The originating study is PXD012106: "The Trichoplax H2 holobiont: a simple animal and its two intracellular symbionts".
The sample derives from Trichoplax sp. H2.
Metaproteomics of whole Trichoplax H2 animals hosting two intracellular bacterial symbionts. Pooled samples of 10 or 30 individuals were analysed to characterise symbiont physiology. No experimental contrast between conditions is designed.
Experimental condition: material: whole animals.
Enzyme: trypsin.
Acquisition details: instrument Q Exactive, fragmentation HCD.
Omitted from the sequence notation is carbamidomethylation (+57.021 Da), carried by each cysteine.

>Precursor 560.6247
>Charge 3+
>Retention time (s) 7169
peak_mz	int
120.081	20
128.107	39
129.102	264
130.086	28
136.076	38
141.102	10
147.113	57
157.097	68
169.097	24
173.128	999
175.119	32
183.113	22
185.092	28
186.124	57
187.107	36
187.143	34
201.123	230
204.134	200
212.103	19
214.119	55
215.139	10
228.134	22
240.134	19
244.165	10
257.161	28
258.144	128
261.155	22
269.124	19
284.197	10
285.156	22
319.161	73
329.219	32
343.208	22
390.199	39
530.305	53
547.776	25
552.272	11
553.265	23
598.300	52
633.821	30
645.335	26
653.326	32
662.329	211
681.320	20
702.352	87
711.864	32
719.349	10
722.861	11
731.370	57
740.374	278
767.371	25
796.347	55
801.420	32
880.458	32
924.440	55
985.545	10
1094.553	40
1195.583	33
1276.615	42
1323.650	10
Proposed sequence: SLGVGATGLKDQYADGK [high]
Formula: C72H118N20O26
Error: -0.2 ppm
Share of listed intensity explained: 83%
Bond coverage: 14 of 16
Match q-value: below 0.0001
Protein match: Glycine N-methyltransferase (TRIADDRAFT_59780, B3S6E8)
Precursor neutral mass: 1678.852 Da
Stretches of unproven order: S1-L2, G8-L9
Peak identities: 129.102 (y1-H2O) | 130.086 (y1-NH3) | 136.076 (Imm-Y) | 147.113 (y1) | 157.097 (int. GV) | 173.128 (a2) | 183.113 (b2-H2O) | 186.124 (y2-H2O) | 187.107 (y2-NH3) | 201.123 (b2) | 204.134 (y2) | 214.119 (int. GVG) | 228.134 (int. VGA) | 240.134 (b3-H2O) | 258.144 (b3) | 285.156 (int. GVGA) | 319.161 (y3) | 390.199 (y4) | 547.776 (y10(2+)) | 553.265 (y5) | 598.300 (y11(2+)) | 633.821 (y12(2+)) | 653.326 (y13-H2O(2+)) | 662.329 (y13(2+)) | 681.320 (y6) | 711.864 (y14(2+)) | 731.370 (y15-H2O(2+)) | 740.374 (y15(2+)) | 796.347 (y7) | 924.440 (y8) | 1094.553 (y10) | 1195.583 (y11) | 1323.650 (y13)